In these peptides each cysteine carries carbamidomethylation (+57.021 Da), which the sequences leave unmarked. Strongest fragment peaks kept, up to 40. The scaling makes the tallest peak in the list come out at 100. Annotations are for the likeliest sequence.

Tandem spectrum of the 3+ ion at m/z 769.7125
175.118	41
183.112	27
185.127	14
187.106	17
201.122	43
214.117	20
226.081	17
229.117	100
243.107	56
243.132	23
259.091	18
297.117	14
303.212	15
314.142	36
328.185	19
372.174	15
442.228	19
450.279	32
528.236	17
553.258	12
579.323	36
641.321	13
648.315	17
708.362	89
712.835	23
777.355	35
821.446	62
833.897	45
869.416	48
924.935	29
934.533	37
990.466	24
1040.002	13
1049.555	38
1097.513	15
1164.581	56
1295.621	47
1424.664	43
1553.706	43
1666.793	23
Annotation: 175.118: y1, 185.127: int. AL, 201.122: a2, 214.117: int. VN, 229.117: b2, 243.107: int. NQ, 243.132: int. LE, 259.091: int. EE, 303.212: y2, 314.142: int. NQA, 328.185: b3, 372.174: int. LEE, 442.228: b4, 450.279: y3, 553.258: b5-NH3, 579.323: y4, 641.321: b6, 648.315: y10^2, 708.362: y5, 712.835: y11^2, 777.355: y12^2, 821.446: y6, 833.897: y13^2, 869.416: y14^2, 924.935: y15-NH3^2, 934.533: y7, 990.466: y16^2, 1040.002: y17^2, 1049.555: y8, 1097.513: y18^2, 1164.581: y9, 1295.621: y10, 1424.664: y11, 1553.706: y12, 1666.793: y13
Leading candidate: IDVNQALEEMDDLIEEFKR - 99%
Modified residues: none
Calculated monoisotopic mass: 2306.1100 Da
Bond coverage: 18 of 18
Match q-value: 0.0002
Precursor neutral mass: 2306.116 Da
Order not shown by the fragments: none

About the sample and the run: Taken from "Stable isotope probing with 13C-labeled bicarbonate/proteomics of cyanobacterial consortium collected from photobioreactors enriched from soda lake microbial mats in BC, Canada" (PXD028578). Organism of origin: Phormidium sp. OSCR. Sample conditions: material: cell pellet; treatment: 13C-bicarbonate (2% 13C); setting: stirred photobioreactor, 16:8 h light:dark. Peptides were produced with trypsin as the protease. Instrument: Q Exactive, HCD.